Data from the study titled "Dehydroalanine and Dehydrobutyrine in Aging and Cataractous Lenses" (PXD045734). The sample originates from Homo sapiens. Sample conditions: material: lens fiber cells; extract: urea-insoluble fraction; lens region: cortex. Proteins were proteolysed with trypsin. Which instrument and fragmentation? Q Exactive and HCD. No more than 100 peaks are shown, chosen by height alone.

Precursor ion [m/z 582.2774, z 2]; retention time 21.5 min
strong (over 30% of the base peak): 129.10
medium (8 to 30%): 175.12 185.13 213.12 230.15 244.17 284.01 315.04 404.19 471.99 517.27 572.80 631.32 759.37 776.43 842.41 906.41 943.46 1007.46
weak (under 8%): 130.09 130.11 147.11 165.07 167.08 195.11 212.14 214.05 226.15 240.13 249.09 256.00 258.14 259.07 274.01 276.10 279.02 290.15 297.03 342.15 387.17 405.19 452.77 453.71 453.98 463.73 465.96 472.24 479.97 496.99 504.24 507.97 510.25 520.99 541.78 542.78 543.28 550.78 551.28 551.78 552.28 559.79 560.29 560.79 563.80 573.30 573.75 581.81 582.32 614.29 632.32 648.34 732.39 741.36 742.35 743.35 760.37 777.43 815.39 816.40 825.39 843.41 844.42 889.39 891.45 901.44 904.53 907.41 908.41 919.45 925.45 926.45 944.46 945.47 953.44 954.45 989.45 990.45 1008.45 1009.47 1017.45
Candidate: [+57.0215]-VTM[+15.9949]QNLNDR
Confidence in the match: probable
PTMs: carbamidomethylation on the N-terminus and oxidation on M3
Molecular formula: C45H78N16O18S
Error: +0.2 ppm
Backbone bonds with an ion: 8 of 8
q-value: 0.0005
Measured neutral mass: 1162.540 Da
Order not shown by the fragments: none
Annotated peaks: 129.10: a1, 842.41: y7-64, 943.46: y8-64, 759.37: y6, 906.41: y7, 175.12: y1, 1007.46: y8, 631.32: y5, 230.15: a2, 517.27: y4, 404.19: y3, 843.41: y7-64 iso1, 240.13: b2-18, 258.14: b2, 944.46: y8-64 iso1, 742.35: b6-18, 907.41: y7 iso1, 760.37: y6 iso1, 1008.45: y8 iso1, 130.11: a1 iso1, 387.17: b3-18, 290.15: y2, 632.32: y5 iso1, 249.09: int TM[+15.9949], 504.24: y8(2+), 741.36: y6-18, 908.41: y7 iso2, 276.10: int M[+15.9949]Q, 472.24: y8-64(2+), 614.29: y5-17, 945.47: y8-64 iso2, 743.35: b6-18 iso1, 453.71: y7(2+), 844.42: y7-64 iso2